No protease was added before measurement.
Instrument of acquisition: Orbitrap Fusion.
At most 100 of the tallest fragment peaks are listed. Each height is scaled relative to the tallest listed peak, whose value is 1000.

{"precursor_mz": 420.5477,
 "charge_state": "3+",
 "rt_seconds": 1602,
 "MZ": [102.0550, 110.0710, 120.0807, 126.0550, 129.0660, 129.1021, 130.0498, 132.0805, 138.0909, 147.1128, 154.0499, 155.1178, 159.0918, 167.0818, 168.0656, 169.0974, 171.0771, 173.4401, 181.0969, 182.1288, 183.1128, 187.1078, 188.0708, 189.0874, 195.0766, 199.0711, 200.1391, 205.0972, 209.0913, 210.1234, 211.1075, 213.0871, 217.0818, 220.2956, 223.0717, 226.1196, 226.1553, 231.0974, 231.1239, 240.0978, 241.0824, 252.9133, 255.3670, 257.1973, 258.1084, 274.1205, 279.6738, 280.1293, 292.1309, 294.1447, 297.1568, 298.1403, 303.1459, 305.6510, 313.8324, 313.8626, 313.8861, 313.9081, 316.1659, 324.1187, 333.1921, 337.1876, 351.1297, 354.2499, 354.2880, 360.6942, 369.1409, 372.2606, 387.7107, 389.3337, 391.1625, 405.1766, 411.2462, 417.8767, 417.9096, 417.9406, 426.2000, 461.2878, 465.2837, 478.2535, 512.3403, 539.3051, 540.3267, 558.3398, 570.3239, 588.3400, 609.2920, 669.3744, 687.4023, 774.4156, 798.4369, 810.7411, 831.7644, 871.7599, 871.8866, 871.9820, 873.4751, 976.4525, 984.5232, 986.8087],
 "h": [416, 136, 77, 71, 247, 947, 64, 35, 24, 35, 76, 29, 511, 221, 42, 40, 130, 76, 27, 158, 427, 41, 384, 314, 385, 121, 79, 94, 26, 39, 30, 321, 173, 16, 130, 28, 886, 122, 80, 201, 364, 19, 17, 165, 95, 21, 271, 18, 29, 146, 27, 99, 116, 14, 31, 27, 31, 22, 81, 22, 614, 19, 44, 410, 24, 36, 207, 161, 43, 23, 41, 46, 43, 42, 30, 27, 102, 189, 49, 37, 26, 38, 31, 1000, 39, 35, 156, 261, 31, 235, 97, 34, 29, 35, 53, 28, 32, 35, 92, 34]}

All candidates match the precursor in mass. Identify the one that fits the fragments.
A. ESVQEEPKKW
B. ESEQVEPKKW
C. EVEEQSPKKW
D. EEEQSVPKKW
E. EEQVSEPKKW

Chosen: E (EEQVSEPKKW).

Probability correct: 95%
Peak labels: 558.3398 [y4+]; 333.1921 [y2+]; 159.0918 [immonium W]; 102.0550 [a1+]; 354.2499 [internal PKK]; 241.0824 [b2-H2O+]; 279.6738 [y4++]; 669.3744 [y5-H2O+]; 774.4156 [y6+]; 369.1409 [b3-H2O+]; 461.2878 [y3+]; 231.0974 [a2+]; 205.0972 [y1+]; 984.5232 [y8-NH3+]; 316.1659 [y2-NH3+]; 387.7107 [y6++]; 873.4751 [y7+]; 540.3267 [y4-H2O+]